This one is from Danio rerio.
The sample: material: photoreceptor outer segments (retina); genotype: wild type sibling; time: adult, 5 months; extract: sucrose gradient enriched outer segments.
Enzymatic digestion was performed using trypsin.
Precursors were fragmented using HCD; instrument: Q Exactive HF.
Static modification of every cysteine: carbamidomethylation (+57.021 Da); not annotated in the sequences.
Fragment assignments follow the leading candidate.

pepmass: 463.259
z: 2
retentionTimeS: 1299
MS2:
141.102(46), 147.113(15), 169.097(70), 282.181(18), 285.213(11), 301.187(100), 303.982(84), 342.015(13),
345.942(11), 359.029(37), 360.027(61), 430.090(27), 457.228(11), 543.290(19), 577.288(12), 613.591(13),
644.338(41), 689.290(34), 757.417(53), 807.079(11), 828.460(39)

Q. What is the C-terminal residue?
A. The residue is lysine (K).

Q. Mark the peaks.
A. 301.187 y3, 169.097 b2, 757.417 y8, 141.102 a2, 644.338 y7, 828.460 y9, 543.290 y6, 282.181 b3, 147.113 y1

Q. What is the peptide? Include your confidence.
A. PALTNGAPGK, 99%

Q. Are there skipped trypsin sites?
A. None were missed.